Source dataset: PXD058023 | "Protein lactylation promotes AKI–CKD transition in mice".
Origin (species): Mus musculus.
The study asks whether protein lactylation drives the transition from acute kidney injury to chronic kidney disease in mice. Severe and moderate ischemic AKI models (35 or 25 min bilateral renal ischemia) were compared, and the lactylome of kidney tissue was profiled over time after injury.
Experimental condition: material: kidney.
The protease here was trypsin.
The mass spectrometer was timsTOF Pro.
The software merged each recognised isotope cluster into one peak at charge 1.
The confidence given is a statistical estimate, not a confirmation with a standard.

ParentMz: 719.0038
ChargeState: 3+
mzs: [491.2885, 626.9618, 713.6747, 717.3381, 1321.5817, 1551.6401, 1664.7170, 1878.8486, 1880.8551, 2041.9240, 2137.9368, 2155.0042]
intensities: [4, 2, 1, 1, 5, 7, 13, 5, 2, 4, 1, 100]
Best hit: IYK(hib)LDDPSC(cam)PRPEC(cam)YR
Conf.: 40%
Precursor neutral mass: 2153.990 Da
Annotated peaks: 491.2885 = b3+ | 1321.5817 = y10+ | 1551.6401 = y12+ | 1664.7170 = y13+ | 1878.8486 = y14+ | 2041.9240 = y15+ | 2155.0042 = p+